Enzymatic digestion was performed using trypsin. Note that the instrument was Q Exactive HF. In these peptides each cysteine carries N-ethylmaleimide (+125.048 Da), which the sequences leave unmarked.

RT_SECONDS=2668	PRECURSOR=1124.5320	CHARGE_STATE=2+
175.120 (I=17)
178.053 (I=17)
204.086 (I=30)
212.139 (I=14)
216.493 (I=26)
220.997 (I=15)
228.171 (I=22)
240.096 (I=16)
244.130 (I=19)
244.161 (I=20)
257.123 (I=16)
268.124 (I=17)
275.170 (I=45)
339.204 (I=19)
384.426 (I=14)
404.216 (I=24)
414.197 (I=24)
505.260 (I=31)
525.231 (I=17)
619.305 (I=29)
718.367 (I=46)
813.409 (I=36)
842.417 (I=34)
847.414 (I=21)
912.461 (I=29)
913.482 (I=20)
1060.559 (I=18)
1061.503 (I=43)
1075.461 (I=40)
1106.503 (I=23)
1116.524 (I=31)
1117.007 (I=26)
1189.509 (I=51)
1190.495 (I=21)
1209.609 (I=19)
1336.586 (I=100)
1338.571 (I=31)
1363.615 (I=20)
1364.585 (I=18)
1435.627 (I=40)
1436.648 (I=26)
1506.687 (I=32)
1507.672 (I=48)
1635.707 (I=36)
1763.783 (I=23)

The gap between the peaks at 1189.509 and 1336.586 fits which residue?
The distance between the peaks is 147.077, which fits the residue mass of phenylalanine (F), 147.068.

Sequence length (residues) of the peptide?
It contains 19 residues.

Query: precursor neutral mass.
The expression (m/z − 1.00728) × 2 evaluates to 2247.049 Da.

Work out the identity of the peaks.
228.17 is b2 | 257.12 is QQ internal | 275.17 is y3 | 339.20 is b3-H2O | 404.22 is y4 | 505.26 is y5 | 619.31 is y6 | 718.37 is y7 | 813.41 is b7 | 847.41 is y8 | 912.46 is b8 | 1075.46 is y9 | 1189.51 is y10 | 1336.59 is y11 | 1435.63 is y12 | 1506.69 is y13 | 1635.71 is y14 | 1763.78 is y15

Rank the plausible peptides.
VKEQQEAVFNCEVNTEGAK
Confidence: high, 99%
Other contenders: nothing close

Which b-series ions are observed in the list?
b2, b7 and b8.

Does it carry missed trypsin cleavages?
The sequence shows 1: after K2.

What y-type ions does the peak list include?
y3, y4, y5, y6, y7, y8, y9, y10, y11, y12, y13, y14 and y15.

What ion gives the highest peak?
You are looking at y11 at m/z 1336.586, which corresponds to the last 11 residues (FNCEVNTEGAK), charge 1+.